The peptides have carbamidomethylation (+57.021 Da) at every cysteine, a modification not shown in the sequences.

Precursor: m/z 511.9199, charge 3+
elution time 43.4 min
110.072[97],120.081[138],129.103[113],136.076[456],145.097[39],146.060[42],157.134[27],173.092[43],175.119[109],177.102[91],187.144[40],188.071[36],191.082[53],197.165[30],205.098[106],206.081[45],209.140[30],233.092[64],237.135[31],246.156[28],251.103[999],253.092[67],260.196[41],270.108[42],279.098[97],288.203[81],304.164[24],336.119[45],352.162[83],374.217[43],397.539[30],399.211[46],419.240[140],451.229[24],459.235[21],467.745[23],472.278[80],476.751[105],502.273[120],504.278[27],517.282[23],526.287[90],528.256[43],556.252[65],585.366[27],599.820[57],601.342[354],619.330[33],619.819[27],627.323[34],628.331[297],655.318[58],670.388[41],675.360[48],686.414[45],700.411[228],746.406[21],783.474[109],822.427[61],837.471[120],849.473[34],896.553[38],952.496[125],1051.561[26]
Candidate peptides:
1. DYGFVDHVVQQAR (prob. 99%)
Theoretical neutral mass: 1532.7372 Da; Precursor mass error: +0.4 ppm; Explained intensity: 74%; Bond coverage: 11 of 12; Protein: ATP-dependent Clp protease proteolytic subunit (clpP, Q0RPH3); Residues: 192-204; Species: Frankia alni
Peaks accounted for:
110.072,imm. H
120.081,imm. F
136.076,imm. Y
175.119,y1
177.102,internal-GF-CO
205.098,internal-GF
209.140,internal-HV-CO
237.135,internal-HV
246.156,y2
251.103,a2
253.092,internal-DH
279.098,b2
304.164,internal-GFV
336.119,b3
352.162,internal-VDH
374.217,y3
419.240,y7++
451.229,internal-VDHV
467.745,y8-H2O++
476.751,y8++
502.273,y4
517.282,y9-H2O++
526.287,y9++
599.820,y10++
601.342,y5
619.330,y11-H2O++
619.819,y11-NH3++
628.331,y11++
700.411,y6
837.471,y7
952.496,y8
1051.561,y9

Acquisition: The sample originates from Frankia alni ACN14a. Sample details: strain: ACN14a. Protease: trypsin. Which instrument? Q Exactive.